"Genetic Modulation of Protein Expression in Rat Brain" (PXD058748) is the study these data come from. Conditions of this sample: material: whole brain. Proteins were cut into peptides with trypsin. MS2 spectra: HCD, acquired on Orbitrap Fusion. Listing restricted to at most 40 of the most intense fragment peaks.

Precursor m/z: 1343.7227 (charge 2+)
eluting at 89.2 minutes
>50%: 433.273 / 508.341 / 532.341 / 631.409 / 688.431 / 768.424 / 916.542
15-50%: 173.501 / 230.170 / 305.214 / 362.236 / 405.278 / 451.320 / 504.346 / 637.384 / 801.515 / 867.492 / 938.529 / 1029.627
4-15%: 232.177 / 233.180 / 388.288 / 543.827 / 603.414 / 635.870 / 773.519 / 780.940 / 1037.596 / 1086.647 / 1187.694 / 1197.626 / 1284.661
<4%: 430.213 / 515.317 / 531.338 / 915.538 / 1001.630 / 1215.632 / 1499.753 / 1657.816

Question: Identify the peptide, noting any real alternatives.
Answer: [TMTpro]-GAVVGIDLGTTNSC[Carbamidomethyl]VAVMEGK[TMTpro] - confident

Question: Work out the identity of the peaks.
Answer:
- tag ion, 305.214
- b1, 362.236
- a2, 405.278
- internal-C[Carbamidomethyl]VAV, 430.213
- b2, 433.273
- y1, 451.320
- a3, 504.346
- y2, 508.341
- b3, 532.341
- a4, 603.414
- b4, 631.409
- y3, 637.384
- b5, 688.431
- y4, 768.424
- a6, 773.519
- b6, 801.515
- y5, 867.492
- b7, 916.542
- y6, 938.529
- a8, 1001.630
- b8, 1029.627
- y7, 1037.596
- b9, 1086.647
- b10, 1187.694
- y8, 1197.626
- y9, 1284.661
- y11, 1499.753
- y13, 1657.816

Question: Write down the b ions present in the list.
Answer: b1, b2, b3, b4, b5, b6, b7, b8, b9 and b10.

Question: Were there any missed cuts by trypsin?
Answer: Count: 0.

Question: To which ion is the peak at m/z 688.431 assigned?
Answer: The ion b5 gives the peak at m/z 688.431; it corresponds to the first 5 residues (GAVVG), charge 1+.